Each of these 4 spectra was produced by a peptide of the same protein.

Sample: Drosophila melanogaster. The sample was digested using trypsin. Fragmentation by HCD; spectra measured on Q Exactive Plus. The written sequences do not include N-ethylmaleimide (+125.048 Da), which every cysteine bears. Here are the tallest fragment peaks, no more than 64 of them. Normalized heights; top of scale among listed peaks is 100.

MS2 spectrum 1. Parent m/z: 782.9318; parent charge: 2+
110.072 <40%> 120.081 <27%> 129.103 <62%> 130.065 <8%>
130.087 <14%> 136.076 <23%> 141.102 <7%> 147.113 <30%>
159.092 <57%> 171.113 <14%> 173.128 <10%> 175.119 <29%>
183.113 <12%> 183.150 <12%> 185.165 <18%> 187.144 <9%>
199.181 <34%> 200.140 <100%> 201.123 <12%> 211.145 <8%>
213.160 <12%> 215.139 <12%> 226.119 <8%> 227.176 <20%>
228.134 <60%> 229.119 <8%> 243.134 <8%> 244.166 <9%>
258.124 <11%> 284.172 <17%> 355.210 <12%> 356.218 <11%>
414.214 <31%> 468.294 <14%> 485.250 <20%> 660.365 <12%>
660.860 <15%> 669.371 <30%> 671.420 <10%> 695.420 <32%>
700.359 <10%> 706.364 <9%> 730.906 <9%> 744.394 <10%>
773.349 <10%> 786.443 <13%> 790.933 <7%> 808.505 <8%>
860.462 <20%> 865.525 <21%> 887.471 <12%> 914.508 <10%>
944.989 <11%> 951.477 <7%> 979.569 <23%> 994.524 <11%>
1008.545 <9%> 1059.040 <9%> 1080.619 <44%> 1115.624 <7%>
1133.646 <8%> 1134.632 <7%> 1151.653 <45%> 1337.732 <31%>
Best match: NIWATNGIGAVLAHK
Reliability: high
Explained peaks:
* 110.072 = immonium H
* 129.103 = y1-H2O
* 130.087 = y1-NH3
* 147.113 = y1
* 159.092 = immonium W
* 171.113 = int GI
* 185.165 = int VL-CO
* 200.140 = a2
* 213.160 = int VL
* 228.134 = b2
* 258.124 = int WA
* 284.172 = y2
* 355.210 = y3
* 414.214 = b3
* 468.294 = y4
* 485.250 = b4
* 660.365 = y13-H2O²⁺
* 660.860 = y13-NH3²⁺
* 669.371 = y13²⁺
* 695.420 = y7
* 808.505 = y8
* 865.525 = y9
* 979.569 = y10
* 1080.619 = y11
* 1133.646 = y12-H2O
* 1134.632 = y12-NH3
* 1151.653 = y12
* 1337.732 = y13

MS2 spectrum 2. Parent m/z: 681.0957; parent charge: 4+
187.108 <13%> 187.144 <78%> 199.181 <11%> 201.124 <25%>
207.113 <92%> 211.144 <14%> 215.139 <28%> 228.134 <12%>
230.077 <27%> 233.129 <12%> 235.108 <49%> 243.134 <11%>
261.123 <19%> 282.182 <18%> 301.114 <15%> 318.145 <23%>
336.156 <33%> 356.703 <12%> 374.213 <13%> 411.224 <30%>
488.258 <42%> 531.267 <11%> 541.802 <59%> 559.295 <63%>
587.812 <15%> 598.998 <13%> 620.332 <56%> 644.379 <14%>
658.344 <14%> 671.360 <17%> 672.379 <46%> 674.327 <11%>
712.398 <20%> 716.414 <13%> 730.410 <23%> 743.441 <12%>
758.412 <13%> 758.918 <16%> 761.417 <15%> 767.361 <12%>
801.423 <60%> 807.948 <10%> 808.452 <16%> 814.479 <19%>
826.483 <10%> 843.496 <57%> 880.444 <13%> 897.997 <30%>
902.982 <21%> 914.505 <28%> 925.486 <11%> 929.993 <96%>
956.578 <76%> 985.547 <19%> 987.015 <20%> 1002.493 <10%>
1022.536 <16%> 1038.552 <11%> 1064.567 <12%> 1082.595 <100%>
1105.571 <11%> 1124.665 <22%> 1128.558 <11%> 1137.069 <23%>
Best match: AYTIDNANPM[Oxidation]VLNHLANHFFFKK
Reliability: high
Explained peaks:
* 207.113 = a2
* 235.108 = b2
* 301.114 = int DNA
* 318.145 = b3-H2O
* 336.156 = b3
* 620.332 = y15³⁺
* 658.344 = y16³⁺
* 716.414 = y5
* 758.412 = y12²⁺
* 758.918 = y12²⁺ M+1
* 807.948 = y13²⁺
* 808.452 = y13²⁺ M+1
* 897.997 = y15-CH4SO²⁺
* 929.993 = y15²⁺
* 987.015 = y16²⁺
* 1022.536 = y17²⁺
* 1038.552 = y8
* 1128.558 = y19-NH3²⁺
* 1137.069 = y19²⁺

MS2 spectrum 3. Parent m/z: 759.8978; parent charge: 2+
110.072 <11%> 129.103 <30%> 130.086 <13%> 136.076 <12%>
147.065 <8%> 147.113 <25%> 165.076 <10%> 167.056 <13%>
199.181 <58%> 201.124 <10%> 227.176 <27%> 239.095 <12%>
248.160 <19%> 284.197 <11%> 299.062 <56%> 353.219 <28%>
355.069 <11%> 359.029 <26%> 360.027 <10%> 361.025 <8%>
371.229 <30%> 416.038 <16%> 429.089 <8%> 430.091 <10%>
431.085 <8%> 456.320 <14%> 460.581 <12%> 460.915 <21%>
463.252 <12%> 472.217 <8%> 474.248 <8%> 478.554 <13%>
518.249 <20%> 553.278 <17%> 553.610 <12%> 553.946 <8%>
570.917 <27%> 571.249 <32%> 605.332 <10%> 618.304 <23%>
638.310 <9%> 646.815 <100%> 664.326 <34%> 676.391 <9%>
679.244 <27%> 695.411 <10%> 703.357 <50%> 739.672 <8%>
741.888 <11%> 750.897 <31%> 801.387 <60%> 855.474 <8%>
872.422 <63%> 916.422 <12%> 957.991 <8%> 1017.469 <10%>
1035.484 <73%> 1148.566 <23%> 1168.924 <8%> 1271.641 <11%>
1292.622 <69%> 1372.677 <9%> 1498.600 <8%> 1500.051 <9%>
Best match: ILGSLYAHSNSQTK
Reliability: high
Explained peaks:
* 110.072 = immonium H
* 129.103 = y1-H2O
* 130.086 = y1-NH3
* 136.076 = immonium Y
* 147.113 = y1
* 199.181 = a2
* 201.124 = int SL
* 227.176 = b2
* 248.160 = y2
* 284.197 = b3
* 353.219 = b4-H2O
* 371.229 = b4
* 463.252 = y4
* 518.249 = y9²⁺
* 618.304 = y11²⁺
* 646.815 = y12²⁺
* 664.326 = y6
* 703.357 = y13²⁺
* 750.897 = parent-H2O²⁺
* 801.387 = y7
* 855.474 = b8
* 872.422 = y8
* 1017.469 = y9-H2O
* 1035.484 = y9
* 1148.566 = y10
* 1271.641 = b12
* 1292.622 = y12
* 1372.677 = b13

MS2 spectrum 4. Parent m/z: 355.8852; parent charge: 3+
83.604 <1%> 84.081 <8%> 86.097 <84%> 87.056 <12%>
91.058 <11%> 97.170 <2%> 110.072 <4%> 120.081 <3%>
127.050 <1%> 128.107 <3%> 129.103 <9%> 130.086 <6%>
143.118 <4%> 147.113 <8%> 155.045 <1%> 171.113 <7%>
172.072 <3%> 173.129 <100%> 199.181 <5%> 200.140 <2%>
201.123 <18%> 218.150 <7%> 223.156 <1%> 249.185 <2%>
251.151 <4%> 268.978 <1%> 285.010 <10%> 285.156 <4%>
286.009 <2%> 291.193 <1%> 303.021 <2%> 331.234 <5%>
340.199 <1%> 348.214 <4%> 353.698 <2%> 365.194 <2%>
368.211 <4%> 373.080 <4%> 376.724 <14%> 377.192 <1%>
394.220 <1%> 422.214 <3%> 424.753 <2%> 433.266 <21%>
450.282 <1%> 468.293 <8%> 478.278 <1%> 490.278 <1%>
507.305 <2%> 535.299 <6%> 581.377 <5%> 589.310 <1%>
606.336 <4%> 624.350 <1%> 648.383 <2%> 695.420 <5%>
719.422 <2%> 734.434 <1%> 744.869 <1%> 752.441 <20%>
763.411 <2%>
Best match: SLLGNLHLAK
Reliability: high
Explained peaks:
* 84.081 = immonium K-NH3
* 86.097 = immonium L/I
* 87.056 = immonium N
* 110.072 = immonium H
* 129.103 = y1-H2O
* 130.086 = y1-NH3
* 143.118 = int LG-CO
* 147.113 = y1
* 171.113 = int LG
* 172.072 = int GN
* 173.129 = a2
* 200.140 = y2-H2O
* 201.123 = b2
* 218.150 = y2
* 223.156 = int LH-CO
* 251.151 = int LH
* 285.156 = int LGN
* 291.193 = y5²⁺
* 331.234 = y3
* 348.214 = y6²⁺
* 365.194 = int NLH
* 368.211 = b7²⁺
* 376.724 = y7²⁺
* 422.214 = int GNLH
* 424.753 = b8²⁺
* 433.266 = y8²⁺
* 450.282 = y4-H2O
* 468.293 = y4
* 478.278 = int NLHL
* 581.377 = y5
* 695.420 = y6
* 752.441 = y7

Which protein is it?
Ctr9, isoform A (Ctr9, Q7K0X3).

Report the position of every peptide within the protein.
AYTIDNANPMVLNHLANHFFFKK (261-283), ILGSLYAHSNSQTK (380-393), SLLGNLHLAK (569-578), NIWATNGIGAVLAHK (646-660).

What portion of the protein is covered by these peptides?
Coverage = 62/1150 residues = 5%.